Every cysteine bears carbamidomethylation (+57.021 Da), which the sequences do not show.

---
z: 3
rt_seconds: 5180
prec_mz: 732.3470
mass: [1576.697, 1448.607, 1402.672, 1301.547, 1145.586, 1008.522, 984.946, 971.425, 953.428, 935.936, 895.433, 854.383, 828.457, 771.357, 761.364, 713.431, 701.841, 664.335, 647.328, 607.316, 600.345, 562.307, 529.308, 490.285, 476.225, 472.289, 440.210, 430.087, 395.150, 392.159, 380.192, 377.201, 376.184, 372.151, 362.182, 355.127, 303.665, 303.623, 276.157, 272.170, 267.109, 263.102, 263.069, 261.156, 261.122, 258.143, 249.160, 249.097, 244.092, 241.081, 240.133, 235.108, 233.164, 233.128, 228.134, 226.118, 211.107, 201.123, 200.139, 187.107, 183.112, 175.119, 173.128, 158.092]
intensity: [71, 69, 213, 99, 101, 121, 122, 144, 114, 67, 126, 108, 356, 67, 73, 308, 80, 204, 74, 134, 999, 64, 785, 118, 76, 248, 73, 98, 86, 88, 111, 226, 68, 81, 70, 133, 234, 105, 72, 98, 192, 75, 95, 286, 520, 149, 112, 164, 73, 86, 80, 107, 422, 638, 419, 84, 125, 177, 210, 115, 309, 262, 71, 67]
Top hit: INPYMSSPCHIEM[Dioxidation]ILTEK
Probability: 0.90
Mass error: +3.8 ppm
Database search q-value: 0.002
Protein match: Large ribosomal subunit protein uL22 (RPL17, P18621)
Organism: Homo sapiens
Observed mass: 2194.019 Da
Order not fixed by the main ion series: I1-N2, M5-S7, P8-C9, E12-I14, E17-K18
Assignments: {"y2": 276.157, "y3": 377.201, "y4": 490.285, "y7": 895.433, "y8": 1008.522, "y9": 1145.586, "y11": 1402.672, "y11(2+)": 701.841, "y14(2+)": 854.383, "y15(2+)": 935.936, "b2": 228.134, "y2-18": 258.143, "b2-17": 211.107, "a2": 200.139}

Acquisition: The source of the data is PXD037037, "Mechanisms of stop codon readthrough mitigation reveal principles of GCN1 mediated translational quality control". The study's record names Caenorhabditis elegans and Homo sapiens. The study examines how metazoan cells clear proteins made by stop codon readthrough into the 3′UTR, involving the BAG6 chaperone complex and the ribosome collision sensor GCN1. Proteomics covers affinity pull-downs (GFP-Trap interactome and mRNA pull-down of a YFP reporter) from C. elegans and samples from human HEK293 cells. The protein sample was treated with trypsin for digestion. Acquired on Q Exactive HF with HCD.